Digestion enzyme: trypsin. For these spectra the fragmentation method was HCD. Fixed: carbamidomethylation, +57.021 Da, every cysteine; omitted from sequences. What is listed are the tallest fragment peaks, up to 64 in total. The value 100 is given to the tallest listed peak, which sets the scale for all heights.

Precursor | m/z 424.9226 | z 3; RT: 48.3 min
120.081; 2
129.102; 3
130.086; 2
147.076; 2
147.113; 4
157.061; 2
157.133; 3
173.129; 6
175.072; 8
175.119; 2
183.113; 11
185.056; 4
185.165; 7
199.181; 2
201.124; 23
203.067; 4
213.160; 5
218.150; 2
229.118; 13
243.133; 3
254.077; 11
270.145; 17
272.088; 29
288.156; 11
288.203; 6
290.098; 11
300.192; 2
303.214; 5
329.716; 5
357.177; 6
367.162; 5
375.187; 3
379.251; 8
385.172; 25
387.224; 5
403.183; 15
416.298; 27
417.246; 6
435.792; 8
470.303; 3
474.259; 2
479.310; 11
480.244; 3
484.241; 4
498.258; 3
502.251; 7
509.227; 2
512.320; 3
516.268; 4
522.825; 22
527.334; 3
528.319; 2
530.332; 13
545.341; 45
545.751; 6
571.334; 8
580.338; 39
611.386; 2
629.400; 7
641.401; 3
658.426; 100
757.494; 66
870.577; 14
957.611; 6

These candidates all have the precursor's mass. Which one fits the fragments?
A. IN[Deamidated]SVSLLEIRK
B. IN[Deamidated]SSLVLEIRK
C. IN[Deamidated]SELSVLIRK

Option B. For the b and y ions, the match counts are 12 for A, 17 for B and 8 for C.

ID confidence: 99%
Annotated peaks: 129.102 is y1-H2O, 130.086 is y1-NH3, 147.076 is internal SS-CO, 147.113 is y1, 157.061 is internal SS-H2O, 175.072 is internal SS, 185.056 is internal N[Deamidated]S-H2O, 185.165 is internal LV-CO, 201.124 is a2, 203.067 is internal N[Deamidated]S, 213.160 is internal LV, 229.118 is b2, 243.133 is internal LE, 272.088 is internal N[Deamidated]SS-H2O, 288.156 is a3, 290.098 is internal N[Deamidated]SS, 300.192 is internal SLV, 303.214 is y2, 329.716 is y5²⁺, 375.187 is a4, 379.251 is y6²⁺, 385.172 is b4-H2O, 387.224 is internal SSLV, 403.183 is b4, 416.298 is y3, 435.792 is y7²⁺, 470.303 is y8-H2O²⁺, 479.310 is y8²⁺, 498.258 is b5-H2O, 512.320 is internal LEIR, 516.268 is b5, 522.825 is y9²⁺, 527.334 is y4-H2O, 528.319 is y4-NH3, 545.341 is y4, 571.334 is y10-H2O²⁺, 580.338 is y10²⁺, 641.401 is y5-NH3, 658.426 is y5, 757.494 is y6, 870.577 is y7, 957.611 is y8